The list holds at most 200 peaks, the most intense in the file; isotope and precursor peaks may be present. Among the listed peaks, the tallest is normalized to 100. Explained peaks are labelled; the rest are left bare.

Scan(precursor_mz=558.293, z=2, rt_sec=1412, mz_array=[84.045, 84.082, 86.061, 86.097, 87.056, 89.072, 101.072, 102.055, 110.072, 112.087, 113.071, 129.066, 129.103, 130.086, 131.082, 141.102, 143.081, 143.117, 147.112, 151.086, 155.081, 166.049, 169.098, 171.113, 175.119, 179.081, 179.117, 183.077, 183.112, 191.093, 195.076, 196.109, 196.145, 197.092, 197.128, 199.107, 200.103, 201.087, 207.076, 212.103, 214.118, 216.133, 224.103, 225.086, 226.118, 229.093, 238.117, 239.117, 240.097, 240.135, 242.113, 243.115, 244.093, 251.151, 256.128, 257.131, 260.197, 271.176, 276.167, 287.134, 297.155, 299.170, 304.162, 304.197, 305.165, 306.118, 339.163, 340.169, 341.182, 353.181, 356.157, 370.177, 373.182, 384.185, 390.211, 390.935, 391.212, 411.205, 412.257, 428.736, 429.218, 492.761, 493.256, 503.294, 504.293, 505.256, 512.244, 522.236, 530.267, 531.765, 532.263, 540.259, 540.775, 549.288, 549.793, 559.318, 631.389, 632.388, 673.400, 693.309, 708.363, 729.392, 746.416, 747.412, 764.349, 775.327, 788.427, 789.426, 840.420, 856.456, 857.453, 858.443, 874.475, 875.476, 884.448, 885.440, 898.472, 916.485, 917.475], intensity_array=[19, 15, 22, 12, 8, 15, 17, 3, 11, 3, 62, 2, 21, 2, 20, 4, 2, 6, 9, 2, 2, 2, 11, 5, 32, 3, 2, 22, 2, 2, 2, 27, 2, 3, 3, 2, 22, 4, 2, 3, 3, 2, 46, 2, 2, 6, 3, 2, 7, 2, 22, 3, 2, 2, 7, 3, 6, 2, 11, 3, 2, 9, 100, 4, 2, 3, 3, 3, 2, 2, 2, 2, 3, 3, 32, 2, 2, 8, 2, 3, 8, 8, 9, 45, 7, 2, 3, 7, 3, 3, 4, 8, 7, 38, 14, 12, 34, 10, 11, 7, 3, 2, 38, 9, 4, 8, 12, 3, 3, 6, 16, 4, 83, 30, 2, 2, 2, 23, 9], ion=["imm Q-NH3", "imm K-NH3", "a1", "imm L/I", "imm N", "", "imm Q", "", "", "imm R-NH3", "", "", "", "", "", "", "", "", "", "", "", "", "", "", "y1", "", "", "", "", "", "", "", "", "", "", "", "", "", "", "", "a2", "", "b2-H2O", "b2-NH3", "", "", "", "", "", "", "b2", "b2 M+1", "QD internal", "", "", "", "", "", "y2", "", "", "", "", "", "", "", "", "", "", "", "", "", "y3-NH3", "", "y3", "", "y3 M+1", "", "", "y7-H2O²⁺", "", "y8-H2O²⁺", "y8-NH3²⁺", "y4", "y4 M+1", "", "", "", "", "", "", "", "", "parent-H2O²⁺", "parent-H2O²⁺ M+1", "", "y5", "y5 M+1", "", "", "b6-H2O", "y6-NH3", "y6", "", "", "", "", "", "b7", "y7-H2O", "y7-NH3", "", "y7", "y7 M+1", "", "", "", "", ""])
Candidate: [+42.0106]-AQQDKLNTR
Reliability: more likely than not, 80%

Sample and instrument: The sample derives from Mus musculus. The sample: material: whole brain lysate immunoprecipitate; treatment: anti-Gαo IP, GTPγS; dose: 100 µM nucleotide; extract: gel plug in-gel tryptic digest. Digest: trypsin. Instrument used: Q Exactive Plus.